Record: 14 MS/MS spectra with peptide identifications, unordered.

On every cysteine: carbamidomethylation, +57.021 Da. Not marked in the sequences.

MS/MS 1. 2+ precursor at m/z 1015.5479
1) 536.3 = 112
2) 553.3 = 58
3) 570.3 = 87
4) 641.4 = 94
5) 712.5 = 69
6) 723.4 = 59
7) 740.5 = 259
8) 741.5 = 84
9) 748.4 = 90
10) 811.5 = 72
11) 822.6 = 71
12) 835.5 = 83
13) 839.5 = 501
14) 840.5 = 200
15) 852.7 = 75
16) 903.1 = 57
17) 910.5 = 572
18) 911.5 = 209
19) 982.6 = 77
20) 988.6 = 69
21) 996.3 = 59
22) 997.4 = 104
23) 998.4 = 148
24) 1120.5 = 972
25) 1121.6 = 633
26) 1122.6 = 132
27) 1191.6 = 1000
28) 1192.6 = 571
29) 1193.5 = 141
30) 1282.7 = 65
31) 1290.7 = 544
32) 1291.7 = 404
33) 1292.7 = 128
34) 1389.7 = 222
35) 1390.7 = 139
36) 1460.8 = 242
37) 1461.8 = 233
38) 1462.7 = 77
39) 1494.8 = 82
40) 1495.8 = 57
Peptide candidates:
1) KVENVAVVAPTSSPDTFIR, 0.90
PTMs: none
Theoretical neutral mass: 2029.0844 Da
Bonds covered: 8 of 18
Labelled peaks:
536.3 → y4
553.3 → b5-NH3
570.3 → b5
641.4 → b6
712.5 → a7
723.4 → b7-NH3
740.5 → b7
741.5 → b7 iso1
748.4 → y6
811.5 → a8
822.6 → b8-NH3
835.5 → y7
839.5 → b8
840.5 → b8 iso1
910.5 → b9
911.5 → b9 iso1
1120.5 → y10
1121.6 → y10 iso1
1191.6 → y11
1192.6 → y11 iso1
1282.7 → b13
1290.7 → y12
1291.7 → y12 iso1
1389.7 → y13
1390.7 → y13 iso1
1460.8 → y14
1461.8 → y14 iso1
1494.8 → b15
1495.8 → b15 iso1

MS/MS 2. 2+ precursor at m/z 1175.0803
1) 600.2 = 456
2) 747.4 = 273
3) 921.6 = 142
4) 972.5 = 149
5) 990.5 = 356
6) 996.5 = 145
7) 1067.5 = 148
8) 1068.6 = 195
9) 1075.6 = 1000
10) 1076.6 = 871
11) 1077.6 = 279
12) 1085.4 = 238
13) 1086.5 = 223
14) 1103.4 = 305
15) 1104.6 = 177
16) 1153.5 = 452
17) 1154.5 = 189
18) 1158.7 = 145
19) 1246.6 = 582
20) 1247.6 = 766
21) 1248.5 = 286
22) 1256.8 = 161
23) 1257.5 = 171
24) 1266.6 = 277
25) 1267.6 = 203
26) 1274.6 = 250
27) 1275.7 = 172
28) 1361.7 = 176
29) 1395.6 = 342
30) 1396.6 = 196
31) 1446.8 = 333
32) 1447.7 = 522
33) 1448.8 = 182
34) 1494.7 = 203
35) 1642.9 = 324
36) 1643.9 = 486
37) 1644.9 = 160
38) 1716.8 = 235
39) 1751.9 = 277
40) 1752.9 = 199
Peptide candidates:
1) VDFNACPVSIGNPGPSFLSGVSK, 0.90
PTMs: only the fixed ones
Theoretical neutral mass: 2348.1471 Da
Bonds covered: 6 of 22
Labelled peaks:
921.6 → y9
972.5 → b9-H2O
990.5 → b9
1075.6 → y11
1085.4 → b10-H2O
1103.4 → b10
1104.6 → b10 iso1
1246.6 → y13
1257.5 → b12-NH3
1274.6 → b12
1275.7 → b12 iso1
1446.8 → y15
1642.9 → y17

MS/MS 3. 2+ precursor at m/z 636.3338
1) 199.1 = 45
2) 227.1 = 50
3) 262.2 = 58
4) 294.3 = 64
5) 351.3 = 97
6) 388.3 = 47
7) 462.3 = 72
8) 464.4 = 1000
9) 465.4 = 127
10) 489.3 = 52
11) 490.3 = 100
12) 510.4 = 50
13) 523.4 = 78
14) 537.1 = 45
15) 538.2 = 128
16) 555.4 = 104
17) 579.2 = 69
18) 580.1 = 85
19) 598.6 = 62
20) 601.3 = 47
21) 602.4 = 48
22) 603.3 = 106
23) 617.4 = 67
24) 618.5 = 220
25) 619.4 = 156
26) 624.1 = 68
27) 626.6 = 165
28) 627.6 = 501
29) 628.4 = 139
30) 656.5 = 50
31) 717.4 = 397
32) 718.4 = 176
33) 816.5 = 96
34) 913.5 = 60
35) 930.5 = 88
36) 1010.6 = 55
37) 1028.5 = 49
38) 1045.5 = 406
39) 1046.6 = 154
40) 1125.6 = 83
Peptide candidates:
1) LLDNVNNNLDK, 0.99
PTMs: none
Theoretical neutral mass: 1270.6517 Da
Bonds covered: 9 of 10
Labelled peaks:
199.1 → a2
227.1 → b2
262.2 → y2
489.3 → y4
523.4 → y9 2+
555.4 → b5
580.1 → y10 2+
603.3 → y5
627.6 → prec-H2O 2+
717.4 → y6
718.4 → y6 iso1
816.5 → y7
913.5 → y8-NH3
930.5 → y8
1010.6 → b9
1028.5 → y9-NH3
1045.5 → y9
1046.6 → y9 iso1
1125.6 → b10

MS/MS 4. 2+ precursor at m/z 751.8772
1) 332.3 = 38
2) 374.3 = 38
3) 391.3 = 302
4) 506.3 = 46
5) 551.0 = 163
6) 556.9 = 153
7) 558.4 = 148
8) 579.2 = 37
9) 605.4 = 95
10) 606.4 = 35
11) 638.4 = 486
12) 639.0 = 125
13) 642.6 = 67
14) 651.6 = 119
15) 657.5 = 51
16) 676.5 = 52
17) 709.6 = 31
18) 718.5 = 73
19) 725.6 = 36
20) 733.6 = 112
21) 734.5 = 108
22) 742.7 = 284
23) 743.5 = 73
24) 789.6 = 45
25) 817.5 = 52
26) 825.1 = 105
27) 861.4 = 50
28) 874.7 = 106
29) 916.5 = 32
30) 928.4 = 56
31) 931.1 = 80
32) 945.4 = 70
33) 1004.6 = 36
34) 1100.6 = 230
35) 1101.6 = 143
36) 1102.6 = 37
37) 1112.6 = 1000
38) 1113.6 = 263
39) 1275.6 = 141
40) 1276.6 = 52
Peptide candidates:
1) NLYPDQDVPNSLK, 0.90
PTMs: none
Theoretical neutral mass: 1501.7413 Da
Bonds covered: 4 of 12
Labelled peaks:
374.3 → b3-NH3
391.3 → b3
556.9 → y10 2+
558.4 → y5
638.4 → y11 2+
657.5 → y6
742.7 → prec-H2O 2+
928.4 → b8-NH3
945.4 → b8
1112.6 → y10
1113.6 → y10 iso1
1275.6 → y11
1276.6 → y11 iso1

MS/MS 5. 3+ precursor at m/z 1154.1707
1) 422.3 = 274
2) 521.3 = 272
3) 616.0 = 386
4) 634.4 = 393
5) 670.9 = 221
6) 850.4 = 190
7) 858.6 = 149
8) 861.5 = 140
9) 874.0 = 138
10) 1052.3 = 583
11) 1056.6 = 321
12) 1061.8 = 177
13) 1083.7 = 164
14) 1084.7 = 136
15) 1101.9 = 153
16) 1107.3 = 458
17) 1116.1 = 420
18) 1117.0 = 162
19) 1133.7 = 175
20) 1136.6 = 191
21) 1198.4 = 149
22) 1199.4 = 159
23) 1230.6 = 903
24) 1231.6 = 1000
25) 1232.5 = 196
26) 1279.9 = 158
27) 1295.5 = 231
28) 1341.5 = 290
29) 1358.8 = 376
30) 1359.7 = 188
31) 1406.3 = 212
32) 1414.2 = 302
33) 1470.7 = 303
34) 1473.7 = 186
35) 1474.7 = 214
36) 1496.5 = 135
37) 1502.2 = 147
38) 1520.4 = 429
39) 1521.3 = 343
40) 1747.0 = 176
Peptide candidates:
1) NKDTQDSNYQTCQMCLDQPSGQNILVCSR, 0.90
PTMs: only the fixed ones
Theoretical neutral mass: 3459.4912 Da
Bonds covered: 12 of 28
Labelled peaks:
422.3 → y3
521.3 → y4
616.0 → y11 2+
634.4 → y5
861.5 → y7
874.0 → y15 2+
1052.3 → b17 2+
1083.7 → y18 2+
1116.1 → b18 2+
1133.7 → y10
1198.4 → y20 2+
1230.6 → y11
1279.9 → y21 2+
1295.5 → b11
1358.8 → y12
1359.7 → y12 iso1
1414.2 → b24 2+
1470.7 → b25 2+
1473.7 → y13
1520.4 → b26 2+
1747.0 → y15

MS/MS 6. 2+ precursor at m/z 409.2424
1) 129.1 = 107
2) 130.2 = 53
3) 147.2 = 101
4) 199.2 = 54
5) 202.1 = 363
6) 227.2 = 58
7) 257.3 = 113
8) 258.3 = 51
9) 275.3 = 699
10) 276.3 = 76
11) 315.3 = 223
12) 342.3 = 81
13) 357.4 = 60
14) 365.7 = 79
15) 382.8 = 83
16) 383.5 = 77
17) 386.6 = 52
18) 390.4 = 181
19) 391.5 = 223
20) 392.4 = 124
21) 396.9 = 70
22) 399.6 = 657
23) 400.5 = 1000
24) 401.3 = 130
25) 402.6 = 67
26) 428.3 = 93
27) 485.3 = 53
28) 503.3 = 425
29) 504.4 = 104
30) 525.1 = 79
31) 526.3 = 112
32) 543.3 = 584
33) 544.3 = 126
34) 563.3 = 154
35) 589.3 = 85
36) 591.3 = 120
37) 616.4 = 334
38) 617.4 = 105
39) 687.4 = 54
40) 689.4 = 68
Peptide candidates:
1) SNILDKK, 0.99
PTMs: none
Theoretical neutral mass: 816.4705 Da
Bonds covered: 5 of 6
Labelled peaks:
129.1 → y1-H2O
147.2 → y1
202.1 → b2
257.3 → y2-H2O
275.3 → y2
315.3 → b3
390.4 → y3
400.5 → prec-H2O 2+
428.3 → b4
485.3 → y4-H2O
503.3 → y4
504.4 → y4 iso1
526.3 → b5-NH3
543.3 → b5
544.3 → b5 iso1
616.4 → y5
617.4 → y5 iso1

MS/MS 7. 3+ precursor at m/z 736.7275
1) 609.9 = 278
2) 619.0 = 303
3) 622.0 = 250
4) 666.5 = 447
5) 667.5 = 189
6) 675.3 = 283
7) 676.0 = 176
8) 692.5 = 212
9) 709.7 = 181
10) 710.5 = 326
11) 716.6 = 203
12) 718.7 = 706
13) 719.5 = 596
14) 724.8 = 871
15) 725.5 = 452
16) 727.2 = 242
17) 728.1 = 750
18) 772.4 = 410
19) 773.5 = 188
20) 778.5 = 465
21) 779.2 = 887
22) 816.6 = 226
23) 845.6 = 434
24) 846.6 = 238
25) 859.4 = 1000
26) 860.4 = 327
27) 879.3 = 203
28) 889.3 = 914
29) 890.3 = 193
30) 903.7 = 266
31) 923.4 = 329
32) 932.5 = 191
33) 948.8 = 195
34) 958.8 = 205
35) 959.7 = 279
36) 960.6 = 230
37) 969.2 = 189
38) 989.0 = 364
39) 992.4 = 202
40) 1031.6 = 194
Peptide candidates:
1) DGVLICHLLNTLSPNSVDLK, 0.90
PTMs: only the fixed ones
Theoretical neutral mass: 2207.1620 Da
Bonds covered: 6 of 19
Labelled peaks:
609.9 → b11-H2O 2+
619.0 → b11 2+
675.3 → y6
718.7 → b13 2+
772.4 → y7
773.5 → y7 iso1
859.4 → y8
860.4 → y8 iso1
969.2 → y17 2+
1031.6 → b19 2+

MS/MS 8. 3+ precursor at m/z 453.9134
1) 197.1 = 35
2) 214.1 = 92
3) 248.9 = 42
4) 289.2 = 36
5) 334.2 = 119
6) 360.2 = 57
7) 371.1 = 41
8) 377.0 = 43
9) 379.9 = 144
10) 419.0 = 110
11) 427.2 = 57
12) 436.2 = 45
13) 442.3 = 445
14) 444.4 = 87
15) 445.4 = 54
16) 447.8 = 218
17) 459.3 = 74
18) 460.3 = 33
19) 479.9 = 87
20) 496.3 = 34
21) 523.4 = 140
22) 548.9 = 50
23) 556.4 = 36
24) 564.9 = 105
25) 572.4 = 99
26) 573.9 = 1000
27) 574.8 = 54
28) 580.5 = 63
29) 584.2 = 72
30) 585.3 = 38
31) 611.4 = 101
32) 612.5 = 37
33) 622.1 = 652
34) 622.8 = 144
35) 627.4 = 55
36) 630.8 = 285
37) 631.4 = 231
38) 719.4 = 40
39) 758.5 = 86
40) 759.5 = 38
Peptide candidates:
1) VNTSSIFDIHVK, 0.99
PTMs: none
Theoretical neutral mass: 1358.7194 Da
Bonds covered: 8 of 11
Labelled peaks:
197.1 → b2-NH3
214.1 → b2
248.9 → y4 2+
379.9 → y6 2+
436.2 → y7 2+
479.9 → y8 2+
496.3 → y4
523.4 → y9 2+
564.9 → y10-H2O 2+
573.9 → y10 2+
611.4 → y5
612.5 → y5 iso1
622.1 → y11-H2O 2+
630.8 → y11 2+
758.5 → y6
759.5 → y6 iso1

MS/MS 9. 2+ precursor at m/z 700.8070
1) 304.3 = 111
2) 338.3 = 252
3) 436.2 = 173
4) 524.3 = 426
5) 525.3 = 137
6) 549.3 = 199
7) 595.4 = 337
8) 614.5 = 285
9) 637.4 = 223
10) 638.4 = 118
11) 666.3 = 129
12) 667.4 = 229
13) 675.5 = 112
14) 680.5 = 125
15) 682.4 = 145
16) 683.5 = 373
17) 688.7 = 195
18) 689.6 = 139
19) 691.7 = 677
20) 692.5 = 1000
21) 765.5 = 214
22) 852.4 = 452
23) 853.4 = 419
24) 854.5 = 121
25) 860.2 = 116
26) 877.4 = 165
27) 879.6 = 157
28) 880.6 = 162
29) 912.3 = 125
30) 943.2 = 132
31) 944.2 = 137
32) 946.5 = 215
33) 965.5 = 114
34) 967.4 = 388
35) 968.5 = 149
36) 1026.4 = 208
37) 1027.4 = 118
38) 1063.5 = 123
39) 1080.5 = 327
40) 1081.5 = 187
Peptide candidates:
1) CCDLSQLWYR, 0.99
PTMs: only the fixed ones
Theoretical neutral mass: 1399.6013 Da
Bonds covered: 7 of 9
Labelled peaks:
338.3 → y2
436.2 → b3
524.3 → y3
525.3 → y3 iso1
549.3 → b4
637.4 → y4
638.4 → y4 iso1
691.7 → prec-H2O 2+
765.5 → y5
852.4 → y6
877.4 → b7
965.5 → y7
1063.5 → b8
1080.5 → y8
1081.5 → y8 iso1

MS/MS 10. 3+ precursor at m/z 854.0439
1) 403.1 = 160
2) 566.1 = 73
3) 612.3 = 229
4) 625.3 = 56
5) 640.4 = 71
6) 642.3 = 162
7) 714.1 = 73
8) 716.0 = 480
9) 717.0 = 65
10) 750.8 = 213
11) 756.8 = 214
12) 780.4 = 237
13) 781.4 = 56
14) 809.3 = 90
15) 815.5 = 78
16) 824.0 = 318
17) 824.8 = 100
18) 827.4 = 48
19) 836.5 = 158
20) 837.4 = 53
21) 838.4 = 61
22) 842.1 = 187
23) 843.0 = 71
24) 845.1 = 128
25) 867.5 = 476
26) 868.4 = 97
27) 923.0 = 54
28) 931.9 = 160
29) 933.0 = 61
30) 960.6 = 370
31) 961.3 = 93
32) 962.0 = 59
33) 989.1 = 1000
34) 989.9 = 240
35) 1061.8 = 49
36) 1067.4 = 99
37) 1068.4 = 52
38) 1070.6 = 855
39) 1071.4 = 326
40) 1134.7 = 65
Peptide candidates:
1) EYQYGGESSEPDSQSMVASQKPR, 0.90
PTMs: none
Theoretical neutral mass: 2559.1184 Da
Bonds covered: 9 of 22
Labelled peaks:
403.1 → b3-H2O
714.1 → y20 3+
716.0 → y13 2+
756.8 → y21 3+
780.4 → y14 2+
809.3 → b7-H2O
824.0 → y15 2+
827.4 → b7
867.5 → y16 2+
923.0 → y17-H2O 2+
931.9 → y17 2+
960.6 → y18 2+
989.1 → y19 2+
1070.6 → y20 2+
1134.7 → y21 2+

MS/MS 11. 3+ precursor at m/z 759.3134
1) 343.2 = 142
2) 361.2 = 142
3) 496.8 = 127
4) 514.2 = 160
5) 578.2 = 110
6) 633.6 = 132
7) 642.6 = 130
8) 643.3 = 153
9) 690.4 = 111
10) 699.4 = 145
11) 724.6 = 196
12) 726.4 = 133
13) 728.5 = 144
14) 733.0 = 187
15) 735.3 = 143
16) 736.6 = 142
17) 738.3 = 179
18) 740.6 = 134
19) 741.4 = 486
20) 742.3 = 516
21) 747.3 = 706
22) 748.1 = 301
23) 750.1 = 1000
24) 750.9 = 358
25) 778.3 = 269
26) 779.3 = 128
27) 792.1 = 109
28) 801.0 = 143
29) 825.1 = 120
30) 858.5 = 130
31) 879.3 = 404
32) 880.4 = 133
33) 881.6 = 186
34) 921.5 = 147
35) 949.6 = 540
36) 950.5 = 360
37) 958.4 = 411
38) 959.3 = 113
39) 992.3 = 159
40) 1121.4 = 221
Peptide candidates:
1) CTVPACDPGYYLTNNNCEK, 0.90
PTMs: only the fixed ones
Theoretical neutral mass: 2274.9344 Da
Bonds covered: 5 of 18
Labelled peaks:
343.2 → b3-H2O
361.2 → b3
496.8 → y8 2+
578.2 → y9 2+
642.6 → b11 2+
690.4 → b12-H2O 2+
699.4 → b12 2+
750.1 → b13 2+
778.3 → y6
779.3 → y6 iso1
879.3 → y7
880.4 → y7 iso1
958.4 → y16 2+ or b9
1121.4 → b10

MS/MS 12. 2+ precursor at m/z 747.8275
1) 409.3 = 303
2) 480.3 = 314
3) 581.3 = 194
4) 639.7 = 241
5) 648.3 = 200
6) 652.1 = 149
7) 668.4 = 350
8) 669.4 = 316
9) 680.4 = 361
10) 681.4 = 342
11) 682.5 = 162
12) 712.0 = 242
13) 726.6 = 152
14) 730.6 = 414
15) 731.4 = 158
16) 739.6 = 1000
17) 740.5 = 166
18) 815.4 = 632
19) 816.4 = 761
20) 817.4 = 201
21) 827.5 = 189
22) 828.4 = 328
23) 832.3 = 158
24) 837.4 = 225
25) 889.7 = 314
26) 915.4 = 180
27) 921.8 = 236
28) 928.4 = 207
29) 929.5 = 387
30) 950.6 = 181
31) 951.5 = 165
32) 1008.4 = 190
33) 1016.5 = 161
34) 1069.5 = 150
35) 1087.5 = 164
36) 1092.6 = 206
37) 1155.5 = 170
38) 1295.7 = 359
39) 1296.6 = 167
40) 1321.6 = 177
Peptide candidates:
1) GCWYIFSDQYR, 0.99
PTMs: only the fixed ones
Theoretical neutral mass: 1493.6398 Da
Bonds covered: 4 of 10
Labelled peaks:
581.3 → y4
668.4 → y5
680.4 → b5
815.4 → y6
827.5 → b6
928.4 → y7

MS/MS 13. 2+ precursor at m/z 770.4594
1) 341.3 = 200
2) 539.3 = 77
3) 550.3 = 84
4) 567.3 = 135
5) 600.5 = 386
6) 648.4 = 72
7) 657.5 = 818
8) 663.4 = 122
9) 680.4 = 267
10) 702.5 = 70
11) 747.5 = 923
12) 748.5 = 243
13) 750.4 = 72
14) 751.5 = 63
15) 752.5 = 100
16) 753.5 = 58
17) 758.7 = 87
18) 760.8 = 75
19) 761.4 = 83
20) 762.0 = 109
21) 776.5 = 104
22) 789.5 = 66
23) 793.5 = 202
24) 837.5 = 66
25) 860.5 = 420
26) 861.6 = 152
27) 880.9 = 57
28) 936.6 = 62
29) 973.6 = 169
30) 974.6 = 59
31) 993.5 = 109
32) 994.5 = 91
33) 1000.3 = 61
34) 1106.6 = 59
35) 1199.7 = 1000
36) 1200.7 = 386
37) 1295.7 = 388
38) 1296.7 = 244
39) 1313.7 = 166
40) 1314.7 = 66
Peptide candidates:
1) ILNPELLPYNIIK, 0.90
PTMs: none
Theoretical neutral mass: 1538.9072 Da
Bonds covered: 5 of 12
From protein: Small ribosomal subunit protein mS40 (A0A8W8KU82)
Labelled peaks:
341.3 → b3
539.3 → a5
550.3 → b5-NH3
567.3 → b5
600.5 → y10 2+
648.4 → y11-H2O 2+
657.5 → y11 2+
663.4 → b6-NH3
680.4 → b6
747.5 → y6
748.5 → y6 iso1
761.4 → prec-H2O 2+
776.5 → b7-NH3
793.5 → b7
860.5 → y7
861.6 → y7 iso1
973.6 → y8
974.6 → y8 iso1
1199.7 → y10
1200.7 → y10 iso1
1313.7 → y11
1314.7 → y11 iso1

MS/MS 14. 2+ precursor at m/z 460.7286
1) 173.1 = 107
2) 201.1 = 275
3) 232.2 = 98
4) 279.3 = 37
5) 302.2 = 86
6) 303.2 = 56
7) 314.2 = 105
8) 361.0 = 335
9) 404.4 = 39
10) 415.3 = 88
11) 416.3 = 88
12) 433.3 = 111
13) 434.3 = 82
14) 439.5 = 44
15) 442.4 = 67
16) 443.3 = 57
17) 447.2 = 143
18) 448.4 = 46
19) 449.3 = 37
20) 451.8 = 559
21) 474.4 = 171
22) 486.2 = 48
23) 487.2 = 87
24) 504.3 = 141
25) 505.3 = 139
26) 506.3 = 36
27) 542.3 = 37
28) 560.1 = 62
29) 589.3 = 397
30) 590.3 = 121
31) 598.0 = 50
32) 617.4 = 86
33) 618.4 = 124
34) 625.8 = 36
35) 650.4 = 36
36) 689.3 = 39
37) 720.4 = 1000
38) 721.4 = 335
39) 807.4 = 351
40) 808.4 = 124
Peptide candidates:
1) ISMDLEGR, 0.99
PTMs: none
Theoretical neutral mass: 919.4433 Da
Bonds covered: 5 of 7
From protein: Neuroglian (A0A8W8M0R5)
Labelled peaks:
173.1 → a2
201.1 → b2
232.2 → y2
314.2 → b3-H2O
361.0 → y6 2+
404.4 → y7 2+
447.2 → b4
448.4 → b4 iso1
451.8 → prec-H2O 2+
474.4 → y4
542.3 → b5-H2O
589.3 → y5
590.3 → y5 iso1
689.3 → b6
720.4 → y6
721.4 → y6 iso1
807.4 → y7
808.4 → y7 iso1

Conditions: The sample was prepared from Magallana gigas. Digestion enzyme: trypsin. The fragment scans are low resolution (about ±0.5 m/z).